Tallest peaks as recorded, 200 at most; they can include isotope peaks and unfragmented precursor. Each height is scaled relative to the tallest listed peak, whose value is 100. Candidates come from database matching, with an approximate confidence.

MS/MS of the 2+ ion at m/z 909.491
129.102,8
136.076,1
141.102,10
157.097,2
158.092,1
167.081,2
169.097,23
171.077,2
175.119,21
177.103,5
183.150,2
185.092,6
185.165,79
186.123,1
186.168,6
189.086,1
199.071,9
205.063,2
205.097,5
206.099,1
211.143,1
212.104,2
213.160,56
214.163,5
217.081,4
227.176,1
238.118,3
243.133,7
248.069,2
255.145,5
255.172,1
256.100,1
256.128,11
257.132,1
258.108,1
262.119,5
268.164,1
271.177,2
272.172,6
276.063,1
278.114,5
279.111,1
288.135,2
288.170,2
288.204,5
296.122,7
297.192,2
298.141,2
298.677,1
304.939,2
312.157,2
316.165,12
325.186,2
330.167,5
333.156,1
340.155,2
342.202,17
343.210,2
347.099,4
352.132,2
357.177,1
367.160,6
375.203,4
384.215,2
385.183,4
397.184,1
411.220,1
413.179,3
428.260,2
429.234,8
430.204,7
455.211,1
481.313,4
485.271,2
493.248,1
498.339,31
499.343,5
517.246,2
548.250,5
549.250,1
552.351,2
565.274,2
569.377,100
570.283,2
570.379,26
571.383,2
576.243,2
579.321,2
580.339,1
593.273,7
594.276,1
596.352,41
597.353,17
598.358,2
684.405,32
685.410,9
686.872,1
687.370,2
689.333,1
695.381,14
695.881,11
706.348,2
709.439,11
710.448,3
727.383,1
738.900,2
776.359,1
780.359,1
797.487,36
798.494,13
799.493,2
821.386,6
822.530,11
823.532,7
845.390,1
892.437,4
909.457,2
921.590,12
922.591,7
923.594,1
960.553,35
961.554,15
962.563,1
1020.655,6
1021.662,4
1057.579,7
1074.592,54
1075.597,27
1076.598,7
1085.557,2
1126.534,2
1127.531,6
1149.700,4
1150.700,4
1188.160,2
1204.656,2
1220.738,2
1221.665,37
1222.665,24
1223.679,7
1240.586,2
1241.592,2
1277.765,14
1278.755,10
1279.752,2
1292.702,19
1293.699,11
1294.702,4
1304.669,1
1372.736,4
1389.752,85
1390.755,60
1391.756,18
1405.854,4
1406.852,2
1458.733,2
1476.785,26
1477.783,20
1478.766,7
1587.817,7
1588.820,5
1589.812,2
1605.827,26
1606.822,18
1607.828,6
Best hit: VIESPAFNYLDAPIIR
Estimated probability: 99%
Molecular formula: C85H132N20O24
Bonds covered: 13 of 15
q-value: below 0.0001
Source protein: Pyruvate dehydrogenase E1 component subunit beta (DPMN_000470, A0A9D4MHE8)
Taxon: Dreissena polymorpha
Neutral mass: 1816.967 Da
Assigned peaks: y1 175.119 | y2 288.204 | y4 498.339 | y5 569.377 | y6 684.405 | y7 797.487 | y8 960.553 | y9 1074.592 | y10 1221.665 | y11 1292.702 | y12 1389.752 | y12++ 695.381 | y13 1476.785 | y13++ 738.900 | y14 1605.827 | b2 213.160 | b3 342.202 | b4 429.234 | y1-NH3 158.092 | y2-NH3 271.177 | y4-NH3 481.313 | y5-NH3 552.351 | y12-NH3 1372.736 | y12-NH3++ 686.872 | y14-H2O 1587.817 | b4-H2O 411.220 | a2 185.165 | int PA-CO 141.102 | int SP-CO 157.097 | int SP-H2O 167.081 | int PA 169.097 | int PI-CO 183.150 | int SP 185.092 | int ES-CO 189.086 | int ES-H2O 199.071 | int PI 211.143 | int ES 217.081 | int II 227.176 | int SPA-H2O 238.118 | int IE 243.133 | int SPA 256.128 | int FN 262.119 | int NY 278.114 | int IES-H2O 312.157 | int PAF 316.165 | int IES 330.167 | int AFN 333.156 | int PAFNY 593.273 | Y immonium 136.076 | a2 isotope 186.168 | b2 isotope 214.163 | int SPA isotope 257.132 | y4 isotope 499.343 | y5 isotope 570.379 | y5 2nd isotope 571.383 | int PAFNY isotope 594.276 | y6 isotope 685.410 | y12-NH3++ isotope 687.370 | y12++ isotope 695.881 | y7 isotope 798.494 | y7 2nd isotope 799.493 | y8 isotope 961.554 | y8 2nd isotope 962.563 | y9 isotope 1075.597 | y9 2nd isotope 1076.598 | y10 isotope 1222.665 | y10 2nd isotope 1223.679 | y11 isotope 1293.699 | y11 2nd isotope 1294.702 | y12 isotope 1390.755 | y12 2nd isotope 1391.756 | y13 isotope 1477.783 | y14-H2O isotope 1588.820 | y14-H2O 2nd isotope 1589.812 | y14 isotope 1606.822 | y14 2nd isotope 1607.828

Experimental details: Sample organism: Dreissena polymorpha. Digestion enzyme: trypsin. Note that the instrument was Q Exactive.